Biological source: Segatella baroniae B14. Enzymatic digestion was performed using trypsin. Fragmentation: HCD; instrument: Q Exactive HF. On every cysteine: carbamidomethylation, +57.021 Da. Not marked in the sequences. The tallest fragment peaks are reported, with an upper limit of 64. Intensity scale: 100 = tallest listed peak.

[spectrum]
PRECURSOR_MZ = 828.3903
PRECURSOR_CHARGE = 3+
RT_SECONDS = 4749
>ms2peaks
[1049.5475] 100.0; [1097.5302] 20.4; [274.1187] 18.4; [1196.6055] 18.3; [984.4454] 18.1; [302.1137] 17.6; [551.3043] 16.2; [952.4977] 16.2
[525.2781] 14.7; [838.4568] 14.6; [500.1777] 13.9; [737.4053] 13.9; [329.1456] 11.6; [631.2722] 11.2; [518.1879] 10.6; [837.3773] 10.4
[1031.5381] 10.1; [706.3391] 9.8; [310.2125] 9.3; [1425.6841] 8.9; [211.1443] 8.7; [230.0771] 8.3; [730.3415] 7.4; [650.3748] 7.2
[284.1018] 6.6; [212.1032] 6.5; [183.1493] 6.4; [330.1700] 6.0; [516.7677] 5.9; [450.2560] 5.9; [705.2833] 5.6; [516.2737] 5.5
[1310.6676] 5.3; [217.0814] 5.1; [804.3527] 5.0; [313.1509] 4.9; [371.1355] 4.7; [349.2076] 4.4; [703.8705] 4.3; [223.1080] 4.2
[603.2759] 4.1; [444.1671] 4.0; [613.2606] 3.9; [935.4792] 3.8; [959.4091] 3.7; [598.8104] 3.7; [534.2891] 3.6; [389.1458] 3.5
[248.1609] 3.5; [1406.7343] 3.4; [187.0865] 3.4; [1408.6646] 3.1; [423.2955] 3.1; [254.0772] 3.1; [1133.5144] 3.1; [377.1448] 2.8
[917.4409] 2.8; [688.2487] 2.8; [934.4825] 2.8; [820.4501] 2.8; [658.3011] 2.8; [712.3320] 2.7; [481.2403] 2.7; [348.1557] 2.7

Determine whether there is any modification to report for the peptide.
None to report.

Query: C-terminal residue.
K = lysine.

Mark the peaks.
[(212.1032, "int(PN)"), (217.0814, "int(SE)"), (230.0771, "int(ND)"), (248.1609, "y2+"), (274.1187, "a2+"), (284.1018, "b2-H2O+"), (302.1137, "b2+"), (313.1509, "int(PNT)"), (329.1456, "int(VND)"), (349.2076, "y3+"), (371.1355, "b3-H2O+"), (377.1448, "int(DNF)"), (389.1458, "b3+"), (450.2560, "y4+"), (500.1777, "b4-H2O+"), (516.2737, "y10-H2O++"), (516.7677, "y10-NH3++"), (518.1879, "b4+"), (525.2781, "y10++"), (551.3043, "y5+"), (598.8104, "y11++"), (603.2759, "a5+"), (613.2606, "b5-H2O+"), (631.2722, "b5+"), (650.3748, "y6+"), (712.3320, "b6-H2O+"), (730.3415, "b6+"), (737.4053, "y7+"), (838.4568, "y8+"), (934.4825, "y9-H2O+"), (952.4977, "y9+"), (959.4091, "b8+"), (1031.5381, "y10-H2O+"), (1049.5475, "y10+"), (1196.6055, "y11+"), (1310.6676, "y12+"), (1408.6646, "y13-NH3+"), (1425.6841, "y13+")]

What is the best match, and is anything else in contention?
DWSEIVNDVDNFPNTSVTTTTK
Estimated confidence: high
Lower-ranked matches: none
Further peaks fit a co-eluting peptide: SYPLVLFMGDASTAGK (2+, m/z 828.92): b3+ 348.1557, y6+ 534.2891, y8+ 706.3391, y9+ 837.3773, y10+ 984.4454, y11+ 1097.5302, y14+ 1406.7343